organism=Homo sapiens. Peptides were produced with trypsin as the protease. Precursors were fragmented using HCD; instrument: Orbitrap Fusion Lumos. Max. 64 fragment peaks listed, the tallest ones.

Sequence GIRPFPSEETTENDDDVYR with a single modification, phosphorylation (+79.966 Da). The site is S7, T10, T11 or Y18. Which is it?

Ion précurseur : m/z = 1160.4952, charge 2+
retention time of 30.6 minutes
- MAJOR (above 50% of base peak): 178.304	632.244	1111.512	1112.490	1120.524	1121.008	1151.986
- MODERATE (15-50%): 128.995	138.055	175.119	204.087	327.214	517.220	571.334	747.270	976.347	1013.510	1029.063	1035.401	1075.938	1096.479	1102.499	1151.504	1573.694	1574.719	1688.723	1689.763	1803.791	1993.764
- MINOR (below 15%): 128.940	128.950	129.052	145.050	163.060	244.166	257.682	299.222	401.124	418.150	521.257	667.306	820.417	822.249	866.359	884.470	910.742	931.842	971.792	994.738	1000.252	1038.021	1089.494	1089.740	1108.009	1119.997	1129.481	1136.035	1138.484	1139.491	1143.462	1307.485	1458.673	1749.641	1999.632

Site = Y18; peptide = GIRPFPSEETTENDDDVY[Phospho]R. On the basis of y3 at 517.220, y4 at 632.244 and y5 at 747.270, the site that fits is Y18, not T11. Ion(s) y3 at 517.220, y4 at 632.244 and y5 at 747.270: match for Y18, no match for T10. Ion(s) y3 at 517.220, y4 at 632.244 and y5 at 747.270: match for Y18, no match for S7.

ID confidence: confident, 99%
Marked peaks:
* 175.12 = y1
* 299.22 = a3
* 327.21 = b3
* 401.12 = y2-NH3
* 418.15 = y2
* 517.22 = y3
* 571.33 = b5
* 632.24 = y4
* 747.27 = y5
* 884.47 = b8
* 976.35 = y7
* 1013.51 = b9
* 1111.51 = parent-H3PO4 2+
* 1151.50 = parent-H2O 2+
* 1151.99 = parent-NH3 2+
* 1307.49 = y10
* 1458.67 = b13
* 1573.69 = b14
* 1688.72 = b15
* 1749.64 = y14
* 1803.79 = b16
* 1993.76 = y16